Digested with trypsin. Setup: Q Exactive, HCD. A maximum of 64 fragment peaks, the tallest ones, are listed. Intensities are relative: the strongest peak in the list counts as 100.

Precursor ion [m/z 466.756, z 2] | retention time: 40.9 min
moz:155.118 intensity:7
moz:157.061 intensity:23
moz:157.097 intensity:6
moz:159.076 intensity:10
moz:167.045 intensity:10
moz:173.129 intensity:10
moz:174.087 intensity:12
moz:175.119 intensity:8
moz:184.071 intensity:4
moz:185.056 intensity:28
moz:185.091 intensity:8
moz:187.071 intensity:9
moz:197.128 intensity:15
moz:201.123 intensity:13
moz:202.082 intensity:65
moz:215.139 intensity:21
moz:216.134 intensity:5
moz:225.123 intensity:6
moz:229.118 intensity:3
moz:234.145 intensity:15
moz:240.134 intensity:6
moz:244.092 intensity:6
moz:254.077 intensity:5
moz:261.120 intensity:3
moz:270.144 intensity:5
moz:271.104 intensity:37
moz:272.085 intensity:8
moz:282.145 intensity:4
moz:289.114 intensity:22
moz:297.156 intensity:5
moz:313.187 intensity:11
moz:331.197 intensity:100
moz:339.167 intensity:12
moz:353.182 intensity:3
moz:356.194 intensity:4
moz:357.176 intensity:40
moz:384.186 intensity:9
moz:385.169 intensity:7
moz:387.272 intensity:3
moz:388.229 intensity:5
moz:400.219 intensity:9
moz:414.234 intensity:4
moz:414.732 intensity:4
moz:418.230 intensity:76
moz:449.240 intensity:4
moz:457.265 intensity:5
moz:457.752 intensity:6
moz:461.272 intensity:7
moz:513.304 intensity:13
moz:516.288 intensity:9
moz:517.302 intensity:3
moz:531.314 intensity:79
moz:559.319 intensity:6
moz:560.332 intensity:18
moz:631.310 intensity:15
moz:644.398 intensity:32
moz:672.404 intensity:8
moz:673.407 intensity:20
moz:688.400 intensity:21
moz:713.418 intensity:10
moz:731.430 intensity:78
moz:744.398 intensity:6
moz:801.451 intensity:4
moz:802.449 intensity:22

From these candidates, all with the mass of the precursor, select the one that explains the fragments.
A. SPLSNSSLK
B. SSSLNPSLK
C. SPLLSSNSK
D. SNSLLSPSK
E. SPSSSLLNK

D, that is, SNSLLSPSK. Compare the matched b and y ions: 1 for A, 0 for B, 2 for C, 8 for D and 2 for E.

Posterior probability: 0.99
Peak annotations: 157.10 int(SP-CO), 173.13 int(SL-CO), 174.09 a_2, 184.07 b_2-H2O, 185.06 b_2-NH3, 185.09 int(SP), 201.12 int(SL), 202.08 b_2, 216.13 y_2-H2O, 234.15 y_2, 261.12 a_3, 271.10 b_3-H2O, 272.09 b_3-NH3, 289.11 b_3, 313.19 y_3-H2O, 331.20 y_3, 384.19 b_4-H2O, 385.17 b_4-NH3, 400.22 y_4-H2O, 414.23 y_8-H2O^2, 414.73 y_8-H2O^2 M+1, 418.23 y_4, 457.75 precursor-H2O^2, 513.30 y_5-H2O, 531.31 y_5, 644.40 y_6, 713.42 y_7-H2O, 731.43 y_7